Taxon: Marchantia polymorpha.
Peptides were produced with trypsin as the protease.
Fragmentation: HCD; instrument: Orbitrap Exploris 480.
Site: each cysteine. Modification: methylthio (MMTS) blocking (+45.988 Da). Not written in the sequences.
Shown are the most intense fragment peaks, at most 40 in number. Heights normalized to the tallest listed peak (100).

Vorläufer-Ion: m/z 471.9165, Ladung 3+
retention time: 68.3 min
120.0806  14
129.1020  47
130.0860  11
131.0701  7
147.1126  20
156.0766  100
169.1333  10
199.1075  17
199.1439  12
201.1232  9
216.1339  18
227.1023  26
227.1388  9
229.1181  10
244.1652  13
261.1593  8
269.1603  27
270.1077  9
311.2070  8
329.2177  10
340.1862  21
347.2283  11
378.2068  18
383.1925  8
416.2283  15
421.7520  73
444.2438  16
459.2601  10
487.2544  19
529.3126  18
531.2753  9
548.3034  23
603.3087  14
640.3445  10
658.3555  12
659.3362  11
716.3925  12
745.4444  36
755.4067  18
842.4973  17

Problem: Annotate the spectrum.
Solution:
- y1+, 156.08
- y2+, 269.16
- y3+, 416.23
- y4+, 529.31
- y5+, 658.36
- y6+, 755.41
- y6++, 378.21
- b2+, 216.13
- b3+, 329.22
- b4+, 444.24
- b5+, 531.28
- b6+, 659.34
- y5-H2O+, 640.34
- b2-NH3+, 199.11
- b3-H2O+, 311.21
- internal LD-CO, 201.12
- internal PE, 227.10
- internal LD, 229.12
- internal LF, 261.16
- internal PEL, 340.19
- internal PELF, 487.25
- imm(F), 120.08

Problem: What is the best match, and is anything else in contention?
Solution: SKLDSQPELFIH - very high

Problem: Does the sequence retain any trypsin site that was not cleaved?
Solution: 1 altogether: after K2.

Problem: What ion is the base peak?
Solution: The peak at m/z 156.0766 is y1+: the last residue (H), charge 1+.